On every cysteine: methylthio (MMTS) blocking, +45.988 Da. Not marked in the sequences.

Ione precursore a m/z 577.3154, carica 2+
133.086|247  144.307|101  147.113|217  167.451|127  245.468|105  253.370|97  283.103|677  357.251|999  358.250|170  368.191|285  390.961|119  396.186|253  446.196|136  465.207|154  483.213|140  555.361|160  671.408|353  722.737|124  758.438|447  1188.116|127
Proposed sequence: (pyro)-QGNLSSQVPLK [99%]
Calculated monoisotopic mass: 1152.6139 Da
Precursor error: +2.0 ppm
Share of listed intensity explained: 70%
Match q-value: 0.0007
Species: Homo sapiens
Residues the ladder does not order: Q1-N3, S6-V8, P9-L10
Marked peaks: 147.11 [y1] | 283.10 [b3] | 357.25 [y3] | 368.19 [a4] | 396.19 [b4] | 465.21 [b5-H2O] | 483.21 [b5] | 671.41 [y6] | 758.44 [y7]

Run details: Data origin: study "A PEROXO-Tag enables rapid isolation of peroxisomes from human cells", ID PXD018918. Sample source (organism): Homo sapiens. The study introduces a peroxisome-targeted 3XHA epitope tag (PEROXO-Tag) and an anti-HA immunoprecipitation workflow for rapid isolation of peroxisomes from HEK293T cells, characterised by proteomics. The sample: strain: HEK293T; material: whole-cell lysate; extract: none (whole-cell digest); pool: Control-PEROXO and HA-PEROXO cells combined, high pH fractionated. The enzyme used for digestion was trypsin. The peptides were measured on Q Exactive HF-X.